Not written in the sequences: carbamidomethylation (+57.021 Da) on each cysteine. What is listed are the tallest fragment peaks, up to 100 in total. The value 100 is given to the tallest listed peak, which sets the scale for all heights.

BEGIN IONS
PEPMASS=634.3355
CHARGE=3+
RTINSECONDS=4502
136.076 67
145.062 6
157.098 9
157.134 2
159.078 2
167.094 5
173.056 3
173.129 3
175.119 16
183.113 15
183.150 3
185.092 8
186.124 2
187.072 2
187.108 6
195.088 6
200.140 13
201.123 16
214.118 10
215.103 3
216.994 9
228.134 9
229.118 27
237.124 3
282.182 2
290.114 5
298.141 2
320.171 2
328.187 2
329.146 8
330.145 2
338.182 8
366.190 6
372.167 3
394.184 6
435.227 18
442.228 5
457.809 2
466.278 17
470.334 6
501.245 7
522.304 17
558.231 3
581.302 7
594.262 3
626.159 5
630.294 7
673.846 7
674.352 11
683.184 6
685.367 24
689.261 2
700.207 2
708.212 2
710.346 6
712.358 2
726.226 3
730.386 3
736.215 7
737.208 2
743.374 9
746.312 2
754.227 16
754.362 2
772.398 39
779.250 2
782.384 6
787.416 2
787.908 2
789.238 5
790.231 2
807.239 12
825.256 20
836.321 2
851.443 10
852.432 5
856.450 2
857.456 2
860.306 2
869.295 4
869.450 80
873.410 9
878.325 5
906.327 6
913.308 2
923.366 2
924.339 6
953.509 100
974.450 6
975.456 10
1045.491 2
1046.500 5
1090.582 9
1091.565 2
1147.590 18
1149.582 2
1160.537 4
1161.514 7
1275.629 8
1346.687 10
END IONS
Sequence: LDVNIAQGHPIIEYYR, 99%
Molecular formula: C87H133N23O25; Calculated monoisotopic mass: 1899.9843 Da; Precursor error: +0.2 ppm; Intensity explained: 37%; Bonds covered: 12 of 15; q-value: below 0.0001; From protein: Adenylate kinase (adk, Q8DS33); Species: Streptococcus mutans; Stretches of unproven order: L1-D2, A6-Q7, G8-H9
Fragment annotation: 953.51 [y7], 136.08 [immonium Y], 229.12 [b2], 1147.59 [y9], 175.12 [y1], 201.12 [a2], 674.35 [y11^2 13C], 1346.69 [y11], 743.37 [y5], 329.15 [int(DVN)], 338.18 [y2], 673.85 [y11^2], 501.25 [y3], 630.29 [y4], 394.18 [int(AQGH)], 442.23 [b4], 730.39 [y12^2], 787.42 [y13^2], 857.46 [y6 13C], 856.45 [y6], 328.19 [b3], 320.17 [y2-H2O]
Looks chimeric with: DGYSFHADYDSLDATYEDYRK, charge 4, m/z 633.52; its peaks: 173.06 [b2], 466.28 [y3], 581.30 [y4], 710.35 [y5], 873.41 [y6], 1045.49 [y8]

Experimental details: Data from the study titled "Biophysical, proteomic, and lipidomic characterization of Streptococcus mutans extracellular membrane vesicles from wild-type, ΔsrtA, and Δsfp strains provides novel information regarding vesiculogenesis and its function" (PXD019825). Sample from Streptococcus mutans serotype C. Recorded for this sample: material: cytoplasmic membrane; medium: Terleckyj defined medium; genotype: sfp deletion. Enzyme: trypsin. Instrument for these spectra: Q Exactive HF.